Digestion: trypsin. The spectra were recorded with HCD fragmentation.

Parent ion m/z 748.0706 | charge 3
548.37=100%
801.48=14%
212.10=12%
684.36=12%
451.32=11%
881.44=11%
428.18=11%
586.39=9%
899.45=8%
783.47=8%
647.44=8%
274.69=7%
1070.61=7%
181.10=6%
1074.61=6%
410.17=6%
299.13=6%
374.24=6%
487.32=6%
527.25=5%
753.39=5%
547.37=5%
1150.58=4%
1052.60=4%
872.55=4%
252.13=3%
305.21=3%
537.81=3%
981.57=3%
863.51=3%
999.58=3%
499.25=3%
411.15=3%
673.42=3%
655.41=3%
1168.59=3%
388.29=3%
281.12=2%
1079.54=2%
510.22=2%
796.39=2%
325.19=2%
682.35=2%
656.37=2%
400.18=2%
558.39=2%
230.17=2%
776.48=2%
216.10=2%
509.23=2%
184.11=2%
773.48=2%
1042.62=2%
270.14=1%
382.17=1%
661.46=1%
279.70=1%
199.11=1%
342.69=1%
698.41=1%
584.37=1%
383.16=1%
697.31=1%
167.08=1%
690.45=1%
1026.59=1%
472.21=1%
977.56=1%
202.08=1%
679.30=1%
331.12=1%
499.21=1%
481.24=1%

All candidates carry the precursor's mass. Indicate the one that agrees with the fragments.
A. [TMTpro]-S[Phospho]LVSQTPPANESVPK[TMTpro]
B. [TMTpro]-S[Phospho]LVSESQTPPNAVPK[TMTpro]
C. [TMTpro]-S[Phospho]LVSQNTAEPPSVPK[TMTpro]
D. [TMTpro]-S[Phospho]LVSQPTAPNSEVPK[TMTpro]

D; [TMTpro]-S[Phospho]LVSQPTAPNSEVPK[TMTpro].

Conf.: 99%
Matched peaks:
  451.32 y(1)
  548.37 y(2)
  274.69 y(2)^2
  647.44 y(3)
  776.48 y(4)
  863.51 y(5)
  977.56 y(6)
  1074.61 y(7)
  537.81 y(7)^2
  472.21 b(1)
  684.36 b(3)
  899.45 b(5)
  1168.59 b(8)
  487.32 b(2)-H3PO4
  586.39 b(3)-H3PO4
  673.42 b(4)-H3PO4
  753.39 b(4)-H2O
  801.48 b(5)-H3PO4
  881.44 b(5)-H2O
  999.58 b(7)-H3PO4
  1079.54 b(7)-H2O
  1070.61 b(8)-H3PO4
  1150.58 b(8)-H2O
  656.37 a(3)
  181.10 internal PT-H2O
  184.11 internal PN-CO
  199.11 internal PT
  202.08 internal NS
  212.10 internal PN
  216.10 internal SQ
  252.13 internal PTA-H2O
  270.14 internal PTA
  281.12 internal PNS-H2O
  299.13 internal PNS
  331.12 internal NSE
  428.18 internal PNSE
  481.24 internal PTAPN
  527.25 internal PNSEV
  305.21 intact tag